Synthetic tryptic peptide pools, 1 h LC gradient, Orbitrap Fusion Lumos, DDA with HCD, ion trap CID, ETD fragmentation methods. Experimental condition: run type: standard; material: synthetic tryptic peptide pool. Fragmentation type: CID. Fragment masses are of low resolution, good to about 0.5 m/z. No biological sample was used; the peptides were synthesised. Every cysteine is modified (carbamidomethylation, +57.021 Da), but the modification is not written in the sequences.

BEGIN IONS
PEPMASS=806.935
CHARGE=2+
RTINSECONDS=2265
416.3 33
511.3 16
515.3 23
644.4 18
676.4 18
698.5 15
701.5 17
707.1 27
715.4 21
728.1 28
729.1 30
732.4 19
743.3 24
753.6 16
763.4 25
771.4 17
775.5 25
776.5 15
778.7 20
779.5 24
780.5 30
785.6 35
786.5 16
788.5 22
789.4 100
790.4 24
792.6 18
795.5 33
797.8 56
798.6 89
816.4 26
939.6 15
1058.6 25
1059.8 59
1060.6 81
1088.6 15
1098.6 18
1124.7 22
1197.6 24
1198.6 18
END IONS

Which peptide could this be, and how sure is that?
GAELALNQTAEVLQR
Certainty: very high, 99%

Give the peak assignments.
  416.3 y3
  515.3 y4
  644.4 y5
  698.5 y6-NH3
  715.4 y6
  778.7 y14^2
  797.8 parent-H2O^2
  816.4 y7
  1058.6 y9
  1098.6 b11
  1197.6 b12
  1198.6 b12 M+1

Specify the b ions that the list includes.
b11 and b12.

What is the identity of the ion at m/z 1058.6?
m/z 1058.6, ion y9, the last 9 residues (NQTAEVLQR), charge 1+.